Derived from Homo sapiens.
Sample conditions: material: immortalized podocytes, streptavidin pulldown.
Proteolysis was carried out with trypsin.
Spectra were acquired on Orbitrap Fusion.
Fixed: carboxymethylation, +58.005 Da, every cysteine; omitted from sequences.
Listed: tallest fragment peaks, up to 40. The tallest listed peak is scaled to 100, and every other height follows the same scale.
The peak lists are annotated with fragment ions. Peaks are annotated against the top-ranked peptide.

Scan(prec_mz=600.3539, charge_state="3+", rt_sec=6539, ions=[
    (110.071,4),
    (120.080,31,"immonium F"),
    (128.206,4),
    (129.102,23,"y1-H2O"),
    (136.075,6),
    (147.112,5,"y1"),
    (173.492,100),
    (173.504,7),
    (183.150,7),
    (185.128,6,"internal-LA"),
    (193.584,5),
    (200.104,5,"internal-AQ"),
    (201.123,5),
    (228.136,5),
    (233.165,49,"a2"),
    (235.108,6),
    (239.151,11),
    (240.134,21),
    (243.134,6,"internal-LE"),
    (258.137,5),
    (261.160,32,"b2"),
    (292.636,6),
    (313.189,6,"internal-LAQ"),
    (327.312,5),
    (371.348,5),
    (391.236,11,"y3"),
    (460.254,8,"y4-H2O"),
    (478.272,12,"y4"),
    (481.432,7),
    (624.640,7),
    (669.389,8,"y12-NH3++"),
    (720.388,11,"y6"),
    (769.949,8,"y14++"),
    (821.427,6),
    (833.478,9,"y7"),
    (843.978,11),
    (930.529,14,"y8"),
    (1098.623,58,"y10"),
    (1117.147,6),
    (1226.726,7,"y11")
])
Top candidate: IFLAQKPAPLLESPFK (99%)
Theoretical neutral mass: 1798.0393 Da; Matched intensity: 56%; Organism: Homo sapiens; Observed mass: 1798.040 Da; Residues whose order the peaks leave open: I1-F2, L3-Q5, P7-A8, L11-E12, P14-F15